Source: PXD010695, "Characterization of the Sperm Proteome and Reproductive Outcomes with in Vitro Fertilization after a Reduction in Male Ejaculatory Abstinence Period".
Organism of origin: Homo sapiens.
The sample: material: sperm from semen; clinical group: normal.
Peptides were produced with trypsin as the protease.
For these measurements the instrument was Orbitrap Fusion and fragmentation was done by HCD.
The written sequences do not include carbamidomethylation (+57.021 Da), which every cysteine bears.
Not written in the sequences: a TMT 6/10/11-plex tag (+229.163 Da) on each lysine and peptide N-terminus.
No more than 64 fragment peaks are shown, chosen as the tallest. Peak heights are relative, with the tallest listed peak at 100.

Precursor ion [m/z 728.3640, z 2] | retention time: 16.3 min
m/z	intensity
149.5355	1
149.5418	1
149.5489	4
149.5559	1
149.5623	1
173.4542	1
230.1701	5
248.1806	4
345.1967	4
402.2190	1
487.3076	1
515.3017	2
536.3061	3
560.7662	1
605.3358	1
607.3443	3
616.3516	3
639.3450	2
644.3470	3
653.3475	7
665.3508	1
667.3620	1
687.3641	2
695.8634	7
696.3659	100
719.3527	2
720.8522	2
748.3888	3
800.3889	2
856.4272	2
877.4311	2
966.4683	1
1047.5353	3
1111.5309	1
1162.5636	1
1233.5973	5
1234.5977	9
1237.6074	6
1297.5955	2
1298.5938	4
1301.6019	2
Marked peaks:
y2 +KC 536.31
y3 +E 665.35
y7 1111.53
b1 +D 345.20
b2 +G 402.22
b3 +L 515.30
b4 +E 644.35
b7++ +M[Oxidation]EK 639.35
y4-CH4SO 748.39
y5-CH4SO 877.43
y7-CH4SO 1047.54
b6-CH4SO 856.43
a3 487.31
a4 616.35
parent-CH4SO++ 696.37
parent-H2O++ 719.35
cleaved tag 230.17
Peptide: DGLEM[Oxidation]EKC - fairly high, 90%
Theoretical neutral mass: 1454.7151 Da; Precursor error: -1.1 ppm; Intensity explained: 67%; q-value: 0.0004; Source protein: Translationally-controlled tumor protein (TPT1, P13693); Location: 165-172; Observed mass: 1454.713 Da